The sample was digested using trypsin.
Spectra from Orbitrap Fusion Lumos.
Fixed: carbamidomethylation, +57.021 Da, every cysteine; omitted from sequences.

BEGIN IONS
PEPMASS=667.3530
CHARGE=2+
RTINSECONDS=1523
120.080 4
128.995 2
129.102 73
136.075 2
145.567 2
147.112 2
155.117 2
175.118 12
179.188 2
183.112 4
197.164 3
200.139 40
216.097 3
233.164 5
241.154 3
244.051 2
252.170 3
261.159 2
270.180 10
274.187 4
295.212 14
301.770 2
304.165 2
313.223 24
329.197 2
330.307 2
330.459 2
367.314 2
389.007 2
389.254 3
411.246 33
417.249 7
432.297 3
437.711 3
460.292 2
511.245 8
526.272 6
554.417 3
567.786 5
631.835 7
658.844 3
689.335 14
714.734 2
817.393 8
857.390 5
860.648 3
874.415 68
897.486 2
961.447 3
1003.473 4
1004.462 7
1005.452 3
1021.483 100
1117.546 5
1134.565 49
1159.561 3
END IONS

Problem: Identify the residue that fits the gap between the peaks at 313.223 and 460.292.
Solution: The distance between the peaks is 147.069, which fits the residue mass of phenylalanine (F), 147.068.

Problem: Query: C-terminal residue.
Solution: That is arginine (R).

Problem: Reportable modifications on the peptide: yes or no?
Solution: None to report.

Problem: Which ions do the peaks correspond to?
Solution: 120.08 immonium F; 136.08 immonium Y; 175.12 y1; 183.11 b2-NH3; 200.14 b2; 233.16 int IF-CO; 261.16 int IF; 274.19 y2; 295.21 b3-H2O; 313.22 b3; 389.25 int KIF; 411.25 y3; 432.30 a4; 437.71 y7^2; 460.29 b4; 511.25 y8^2; 526.27 y4; 567.79 y9^2; 631.84 y10^2; 658.84 parent-NH3^2; 689.34 y5; 817.39 y6; 857.39 y7-NH3; 874.42 y7; 1003.47 y8-H2O; 1004.46 y8-NH3; 1021.48 y8; 1117.55 y9-NH3; 1134.57 y9

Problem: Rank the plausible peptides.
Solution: AKIFGQYDHVR
Est. probability: 99%
Runners-up: none